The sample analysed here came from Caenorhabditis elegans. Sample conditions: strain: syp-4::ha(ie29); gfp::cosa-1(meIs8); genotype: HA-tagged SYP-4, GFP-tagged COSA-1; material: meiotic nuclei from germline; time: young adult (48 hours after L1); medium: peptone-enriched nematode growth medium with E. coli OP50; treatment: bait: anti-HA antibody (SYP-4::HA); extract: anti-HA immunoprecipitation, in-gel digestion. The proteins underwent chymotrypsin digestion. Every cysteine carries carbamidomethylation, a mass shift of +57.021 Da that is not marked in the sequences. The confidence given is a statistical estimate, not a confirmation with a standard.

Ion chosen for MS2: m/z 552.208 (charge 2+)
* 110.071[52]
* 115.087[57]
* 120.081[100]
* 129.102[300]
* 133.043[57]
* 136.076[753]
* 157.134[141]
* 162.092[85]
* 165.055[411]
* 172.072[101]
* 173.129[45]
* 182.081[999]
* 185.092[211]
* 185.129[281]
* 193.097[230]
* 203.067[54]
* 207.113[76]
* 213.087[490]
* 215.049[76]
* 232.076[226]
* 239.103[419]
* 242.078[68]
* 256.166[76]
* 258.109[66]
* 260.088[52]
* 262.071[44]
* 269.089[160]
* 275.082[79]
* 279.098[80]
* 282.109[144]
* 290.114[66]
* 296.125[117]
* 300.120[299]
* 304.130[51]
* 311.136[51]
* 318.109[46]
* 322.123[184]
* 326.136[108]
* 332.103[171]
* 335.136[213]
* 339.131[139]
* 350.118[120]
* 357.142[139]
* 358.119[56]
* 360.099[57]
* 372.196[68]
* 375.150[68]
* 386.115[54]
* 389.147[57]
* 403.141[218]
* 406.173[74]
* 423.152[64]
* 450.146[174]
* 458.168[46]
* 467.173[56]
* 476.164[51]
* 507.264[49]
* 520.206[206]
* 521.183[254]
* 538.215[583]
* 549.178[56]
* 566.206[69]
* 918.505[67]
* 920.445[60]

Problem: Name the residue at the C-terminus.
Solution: Residue: tyrosine (Y).

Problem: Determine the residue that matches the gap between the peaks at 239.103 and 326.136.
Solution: Observed 87.033, residue mass 87.032, matched to serine (S).

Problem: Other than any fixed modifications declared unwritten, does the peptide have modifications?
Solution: No reportable modification.

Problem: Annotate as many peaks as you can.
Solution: 182.081 y1 | 239.103 y2 | 326.136 y3 | 538.215 y5 | 232.076 b2 | 403.141 b4 | 566.206 b5 | 423.152 y4-H2O | 520.206 y5-H2O | 386.115 b4-NH3 | 549.178 b5-NH3 | 242.078 int. DSG-H2O | 260.088 int. DSG | 282.109 int. PDS-H2O | 300.120 int. PDS | 332.103 int. CNG | 335.136 int. NGY | 357.142 int. PDSG | 133.043 Imm-C(cam) | 136.076 Imm-Y

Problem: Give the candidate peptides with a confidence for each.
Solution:
1. ACNGYPDSGY (99%)

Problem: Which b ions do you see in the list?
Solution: b2, b4 and b5.

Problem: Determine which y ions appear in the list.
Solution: y1, y2, y3 and y5.

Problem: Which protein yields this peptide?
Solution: Aspartic protease 1 (asp-1, G5EEI4), residues 103 to 112.